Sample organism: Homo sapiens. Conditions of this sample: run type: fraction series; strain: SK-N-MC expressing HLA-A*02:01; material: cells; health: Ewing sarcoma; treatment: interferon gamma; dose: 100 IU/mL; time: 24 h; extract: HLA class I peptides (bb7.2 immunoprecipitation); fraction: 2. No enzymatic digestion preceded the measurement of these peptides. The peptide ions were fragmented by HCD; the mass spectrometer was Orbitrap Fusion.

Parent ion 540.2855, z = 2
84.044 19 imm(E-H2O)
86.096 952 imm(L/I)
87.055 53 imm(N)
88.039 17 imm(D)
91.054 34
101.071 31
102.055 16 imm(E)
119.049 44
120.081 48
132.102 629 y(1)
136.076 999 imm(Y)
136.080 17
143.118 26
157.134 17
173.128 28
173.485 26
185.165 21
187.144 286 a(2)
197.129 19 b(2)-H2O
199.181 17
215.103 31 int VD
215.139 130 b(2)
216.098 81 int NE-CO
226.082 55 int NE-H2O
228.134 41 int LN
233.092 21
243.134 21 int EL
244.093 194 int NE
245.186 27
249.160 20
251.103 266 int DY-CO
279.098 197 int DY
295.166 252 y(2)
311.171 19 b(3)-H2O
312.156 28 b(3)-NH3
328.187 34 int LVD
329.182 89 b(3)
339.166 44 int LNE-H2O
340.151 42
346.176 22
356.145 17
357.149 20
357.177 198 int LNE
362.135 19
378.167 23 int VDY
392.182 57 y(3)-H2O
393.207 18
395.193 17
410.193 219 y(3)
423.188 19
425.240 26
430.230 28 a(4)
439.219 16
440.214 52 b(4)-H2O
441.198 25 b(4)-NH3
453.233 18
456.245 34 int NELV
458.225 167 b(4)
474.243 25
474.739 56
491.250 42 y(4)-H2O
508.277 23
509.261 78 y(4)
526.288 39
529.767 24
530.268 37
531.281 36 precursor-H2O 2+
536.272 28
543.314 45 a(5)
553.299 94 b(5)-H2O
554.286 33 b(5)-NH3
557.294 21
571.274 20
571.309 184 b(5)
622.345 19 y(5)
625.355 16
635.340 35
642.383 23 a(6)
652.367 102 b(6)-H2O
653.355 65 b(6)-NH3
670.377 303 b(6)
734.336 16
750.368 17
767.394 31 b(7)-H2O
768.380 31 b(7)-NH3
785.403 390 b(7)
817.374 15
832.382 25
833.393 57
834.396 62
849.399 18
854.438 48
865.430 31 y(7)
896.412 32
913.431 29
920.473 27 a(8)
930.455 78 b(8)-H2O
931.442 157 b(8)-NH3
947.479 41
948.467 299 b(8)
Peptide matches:
  TLNELVDYI (about even)
  ITNEIVDYI (less likely)
Measured neutral mass: 1078.556 Da